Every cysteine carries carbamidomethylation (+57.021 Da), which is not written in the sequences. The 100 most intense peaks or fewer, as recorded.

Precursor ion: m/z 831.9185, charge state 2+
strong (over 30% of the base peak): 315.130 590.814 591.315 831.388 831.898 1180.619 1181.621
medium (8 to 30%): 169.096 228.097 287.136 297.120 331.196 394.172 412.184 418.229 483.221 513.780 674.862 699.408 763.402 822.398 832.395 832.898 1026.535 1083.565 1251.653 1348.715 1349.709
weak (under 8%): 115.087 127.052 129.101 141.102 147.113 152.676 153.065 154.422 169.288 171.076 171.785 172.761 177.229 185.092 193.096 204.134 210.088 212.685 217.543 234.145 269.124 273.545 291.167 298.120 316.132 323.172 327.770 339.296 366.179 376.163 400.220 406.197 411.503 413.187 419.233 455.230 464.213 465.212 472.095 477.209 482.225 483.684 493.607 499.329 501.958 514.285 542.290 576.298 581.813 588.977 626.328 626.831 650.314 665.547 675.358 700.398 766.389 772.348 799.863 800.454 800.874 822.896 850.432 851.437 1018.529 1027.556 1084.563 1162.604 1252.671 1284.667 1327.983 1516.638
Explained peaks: y1 +K 147.113; y2 +S 234.145; y3 +P 331.196; y4 +S 418.229; y7 +PAI 699.408; y8 +T 800.454; y10 +PE 1026.535; y10(2+) 513.780; y11 +G 1083.565; y11(2+) 542.290; y12 +P 1180.619; y12(2+) 590.814; y13 +A 1251.653; y13(2+) 626.328; y14 +P 1348.715; y14(2+) 674.862; b2 +(ac)-AG 171.076; b3 +G 228.097; b4 +S 315.130; b5 +P 412.184; b6 +A 483.221; y1-H2O 129.101; y4-H2O 400.220; y12-H2O 1162.604; y12-H2O(2+) 581.813; y17-H2O(2+) 766.389; b2-H2O 153.065; b3-H2O 210.088; b4-H2O 297.120; b5-H2O 394.172; b6-H2O 465.212; a4 287.136; internal PA-CO 141.102; internal PA 169.096; internal SP 185.092; internal PAPG 323.172; internal PGPET 482.225; b4 iso1 316.132; b5 iso1 413.187; y4 iso1 419.233; y10(2+) iso1 514.285; y12(2+) iso1 591.315; y13(2+) iso1 626.831; y14(2+) iso1 675.358; y11 iso1 1084.563; y12 iso1 1181.621; y14 iso1 1349.709
Putative peptide: (ac)-AGGSPAPGPETPAISPSK [0.99]
PTMs: acetylation on the N-terminus; Cleavages seen: 13 of 17; Protein: Deoxyuridine 5'-triphosphate nucleotidohydrolase, mitochondrial (DUT, P33316)

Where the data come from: The specimen is from Homo sapiens. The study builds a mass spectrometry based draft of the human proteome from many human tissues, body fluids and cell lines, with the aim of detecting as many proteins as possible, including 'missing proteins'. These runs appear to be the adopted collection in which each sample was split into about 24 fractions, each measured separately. The digesting enzyme was trypsin. Fragmentation type: HCD.